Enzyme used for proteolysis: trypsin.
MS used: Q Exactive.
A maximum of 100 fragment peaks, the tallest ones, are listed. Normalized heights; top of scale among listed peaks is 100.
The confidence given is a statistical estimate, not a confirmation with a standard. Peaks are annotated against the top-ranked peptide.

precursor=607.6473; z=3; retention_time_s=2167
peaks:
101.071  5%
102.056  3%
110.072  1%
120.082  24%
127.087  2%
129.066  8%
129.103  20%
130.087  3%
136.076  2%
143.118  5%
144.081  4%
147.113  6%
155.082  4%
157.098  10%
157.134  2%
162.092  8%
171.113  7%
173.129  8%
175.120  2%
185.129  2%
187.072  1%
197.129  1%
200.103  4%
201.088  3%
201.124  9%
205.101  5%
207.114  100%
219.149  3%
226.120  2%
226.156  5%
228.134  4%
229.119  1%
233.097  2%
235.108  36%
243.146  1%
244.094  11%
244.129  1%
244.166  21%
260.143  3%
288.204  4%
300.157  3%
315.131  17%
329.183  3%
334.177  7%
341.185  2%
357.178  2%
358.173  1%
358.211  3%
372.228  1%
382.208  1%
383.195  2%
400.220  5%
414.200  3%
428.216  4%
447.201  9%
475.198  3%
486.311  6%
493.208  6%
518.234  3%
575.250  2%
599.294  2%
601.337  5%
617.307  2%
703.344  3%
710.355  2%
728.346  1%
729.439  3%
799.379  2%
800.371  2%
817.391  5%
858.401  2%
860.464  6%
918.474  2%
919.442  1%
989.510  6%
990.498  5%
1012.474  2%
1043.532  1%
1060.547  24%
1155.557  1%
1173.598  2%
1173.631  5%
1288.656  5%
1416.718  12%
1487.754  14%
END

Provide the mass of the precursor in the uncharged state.
The m/z less the proton mass (1.00728), all multiplied by 3, is 1819.920 Da.

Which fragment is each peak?
207.11 [a2], 235.11 [b2], 120.08 [immonium F], 1060.55 [y9], 244.17 [y2], 129.10 [y1-H2O], 315.13 [internal AGAD], 1487.75 [y14], 1416.72 [y13], 244.09 [internal GAD], 201.12 [internal DI-CO], 129.07 [internal AG], 334.18 [b3], 171.11 [internal VA], 860.46 [y7], 989.51 [y8], 147.11 [y1], 1288.66 [y11], 143.12 [internal VA-CO], 1173.63 [y10], 101.07 [internal AG-CO], 226.16 [y2-H2O], 601.34 [y5], 200.10 [internal AGA], 228.13 [internal VAG], 130.09 [y1-NH3], 358.21 [y3], 260.14 [internal MK], 102.06 [immonium E], 201.09 [internal AE], 300.16 [internal ADI], 357.18 [internal GADI], 185.13 [internal IA], 341.19 [y3-NH3], 157.13 [internal IA-CO], 187.07 [internal AD], 243.15 [internal KN], 229.12 [internal DI], 358.17 [internal DKN], 244.13 [internal KD]

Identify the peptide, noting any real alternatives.
SFVAGADIAEMKDKNPK
Conf.: 99%

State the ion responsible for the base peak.
For m/z 207.114, the assignment is a2: the first 2 residues (SF), charge 1+, minus CO.

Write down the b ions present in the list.
b2 and b3.

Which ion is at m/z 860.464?
m/z 860.464 is assigned as y7, that is, the last 7 residues (MKDKNPK), charge 1+.